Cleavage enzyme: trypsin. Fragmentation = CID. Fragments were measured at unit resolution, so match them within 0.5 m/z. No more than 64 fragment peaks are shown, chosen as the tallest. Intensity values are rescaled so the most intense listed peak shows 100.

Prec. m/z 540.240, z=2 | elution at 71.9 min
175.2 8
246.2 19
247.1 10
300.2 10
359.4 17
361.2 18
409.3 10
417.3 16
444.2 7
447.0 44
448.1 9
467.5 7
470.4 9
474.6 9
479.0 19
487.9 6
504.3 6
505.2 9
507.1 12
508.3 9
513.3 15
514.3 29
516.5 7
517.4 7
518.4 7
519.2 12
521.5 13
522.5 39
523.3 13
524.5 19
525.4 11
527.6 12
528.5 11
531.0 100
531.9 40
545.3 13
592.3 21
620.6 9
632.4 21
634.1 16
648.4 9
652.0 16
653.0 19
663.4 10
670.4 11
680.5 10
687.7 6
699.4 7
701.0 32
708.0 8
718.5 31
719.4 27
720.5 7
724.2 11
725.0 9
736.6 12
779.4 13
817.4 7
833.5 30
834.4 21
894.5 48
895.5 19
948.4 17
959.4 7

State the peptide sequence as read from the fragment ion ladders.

With m/z 540.240 and charge 2+, the precursor has a neutral mass of 1078.465 Da.

The y series goes from the C-terminus, and its starting value is water plus a proton (19.018):
y1 175.2: +156.2 = R
y2 246.2: +71.0 = A
y3 359.4: +113.2 = L/I
y4 545.3: +185.9 = W
y? 719.4: +174.1 = tentatively S + S
y? 833.5: +114.1 = N
y? 948.4: +114.9 = D
Interval from the last y ion to the full peptide (MH+): 131.1 = M

b fragments, read from the N-terminus, starting with one proton (1.007):
b2 247.1: +246.1 = a mass that would fit D + M, or F + V, or M(+15.99) + V
b3 361.2: +114.1 = N

Sequence with mass gaps: MDN<gap 174.1>WLAR. L = Leu or Ile.

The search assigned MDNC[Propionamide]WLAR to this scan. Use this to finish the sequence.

174.1 Da is C[Propionamide], whose residues add up to 174.046.
Total: 1078.469 Da calculated, 1078.465 Da from the precursor.

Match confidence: 90%
Interpreted peaks: 531.0 = prec-18(2+) | 833.5 = y6 | 719.4 = y5 | 246.2 = y2 | 361.2 = b3 | 359.4 = y3 | 948.4 = y7 | 417.3 = y6(2+) | 545.3 = y4 | 247.1 = b2 | 175.2 = y1 | 817.4 = b6-17 | 720.5 = y5 13C